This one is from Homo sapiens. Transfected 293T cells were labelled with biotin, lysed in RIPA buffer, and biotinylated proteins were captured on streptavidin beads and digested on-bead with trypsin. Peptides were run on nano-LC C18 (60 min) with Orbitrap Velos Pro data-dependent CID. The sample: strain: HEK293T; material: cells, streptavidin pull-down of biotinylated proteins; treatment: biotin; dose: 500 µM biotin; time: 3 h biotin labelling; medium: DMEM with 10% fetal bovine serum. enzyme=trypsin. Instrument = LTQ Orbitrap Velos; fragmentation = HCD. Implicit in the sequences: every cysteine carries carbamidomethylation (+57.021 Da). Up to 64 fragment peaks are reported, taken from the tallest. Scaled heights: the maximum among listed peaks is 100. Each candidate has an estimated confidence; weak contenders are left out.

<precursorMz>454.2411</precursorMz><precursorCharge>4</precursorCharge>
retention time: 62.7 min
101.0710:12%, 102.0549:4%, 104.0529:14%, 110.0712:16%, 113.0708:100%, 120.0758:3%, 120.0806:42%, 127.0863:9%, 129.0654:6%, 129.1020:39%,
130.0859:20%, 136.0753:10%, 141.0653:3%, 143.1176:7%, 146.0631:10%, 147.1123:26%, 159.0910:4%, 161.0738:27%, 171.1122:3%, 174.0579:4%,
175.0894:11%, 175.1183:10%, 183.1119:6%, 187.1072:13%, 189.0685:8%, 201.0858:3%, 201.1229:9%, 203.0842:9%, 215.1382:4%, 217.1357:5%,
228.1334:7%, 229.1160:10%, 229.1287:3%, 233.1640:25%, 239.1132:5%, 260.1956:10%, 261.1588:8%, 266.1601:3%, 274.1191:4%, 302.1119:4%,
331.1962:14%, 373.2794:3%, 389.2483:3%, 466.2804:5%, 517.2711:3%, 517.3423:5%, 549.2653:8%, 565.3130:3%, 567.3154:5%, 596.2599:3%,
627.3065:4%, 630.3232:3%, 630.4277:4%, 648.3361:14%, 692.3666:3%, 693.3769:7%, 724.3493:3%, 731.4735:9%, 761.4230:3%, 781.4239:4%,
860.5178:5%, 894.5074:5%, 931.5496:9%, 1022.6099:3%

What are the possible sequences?
GMLDTHHKLCTFILK
Confidence: confident, 99%

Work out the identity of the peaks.
147.1123 is y(1), 260.1956 is y(2), 373.2794 is y(3), 781.4239 is y(6), 894.5074 is y(7), 1022.6099 is y(8), 189.0685 is b(2), 129.1020 is y(1)-H2O, 130.0859 is y(1)-NH3, 161.0738 is a(2), 104.0529 is immonium M, 110.0712 is immonium H, 120.0806 is immonium F

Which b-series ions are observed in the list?
b2.